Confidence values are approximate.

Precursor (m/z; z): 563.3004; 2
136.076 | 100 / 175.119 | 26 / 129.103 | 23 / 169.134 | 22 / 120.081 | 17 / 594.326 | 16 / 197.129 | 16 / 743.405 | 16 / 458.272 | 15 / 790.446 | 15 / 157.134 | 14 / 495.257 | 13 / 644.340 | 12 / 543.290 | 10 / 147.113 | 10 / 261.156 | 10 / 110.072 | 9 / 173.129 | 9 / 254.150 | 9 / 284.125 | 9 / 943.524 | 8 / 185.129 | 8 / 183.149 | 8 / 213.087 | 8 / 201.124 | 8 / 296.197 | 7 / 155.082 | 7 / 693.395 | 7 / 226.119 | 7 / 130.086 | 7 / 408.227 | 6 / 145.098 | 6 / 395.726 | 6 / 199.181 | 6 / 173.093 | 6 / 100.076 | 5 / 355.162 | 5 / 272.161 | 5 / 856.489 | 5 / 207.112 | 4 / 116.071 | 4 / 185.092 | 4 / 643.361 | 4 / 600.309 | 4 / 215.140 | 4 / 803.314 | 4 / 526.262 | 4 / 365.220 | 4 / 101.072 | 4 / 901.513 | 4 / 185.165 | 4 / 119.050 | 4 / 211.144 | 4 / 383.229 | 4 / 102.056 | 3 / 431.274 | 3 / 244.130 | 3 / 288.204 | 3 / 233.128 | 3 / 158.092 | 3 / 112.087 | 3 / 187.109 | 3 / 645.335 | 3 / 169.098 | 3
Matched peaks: 147.113 is y(1) +K | 261.156 is y(2) +N | 408.227 is y(3) +F | 495.257 is y(4) +S | 594.326 is y(5) +V | 693.395 is y(6) +V | 790.446 is y(7) +P | 395.726 is y(7)(2+) | 173.093 is b(2) +AT | 129.103 is y(1)-H2O | 130.086 is y(1)-NH3 | 244.130 is y(2)-NH3 | 155.082 is b(2)-H2O | 145.098 is a(2) | 296.197 is int PVV | 383.229 is int PVVS | 644.340 is int PVVSFN | 120.081 is immonium F | 136.076 is immonium Y
Suggested sequence: ATYPVVSFNK, confident, 99%
Elemental formula: C53H80N12O15 | Precursor mass error: -0.3 ppm | Bond coverage: 8 of 9 | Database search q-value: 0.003 | Source protein: Small ribosomal subunit protein mS27 (mrp13, Q7RYW7) | Protein's organism: Neurospora crassa | Neutral mass: 1124.586 Da | Peptide ends: one end was not made by the enzyme | Residues whose order the peaks leave open: A1-T2

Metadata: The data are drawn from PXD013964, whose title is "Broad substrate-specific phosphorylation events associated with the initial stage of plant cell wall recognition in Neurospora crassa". The sample was sourced from Neurospora crassa. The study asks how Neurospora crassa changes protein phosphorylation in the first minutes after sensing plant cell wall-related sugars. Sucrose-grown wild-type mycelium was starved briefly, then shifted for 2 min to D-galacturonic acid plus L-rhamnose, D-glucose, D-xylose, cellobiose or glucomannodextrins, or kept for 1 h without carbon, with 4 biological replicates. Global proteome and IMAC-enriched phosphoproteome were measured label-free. Recorded for this sample: strain: FGSC 2489; genotype: wild type; medium: Vogel's salts, pre-grown on 2% sucrose; treatment: D-galacturonic acid + L-rhamnose; dose: 1 mM each; time: 2 minute. Protein digestion was performed with trypsin. Instrument | Q Exactive.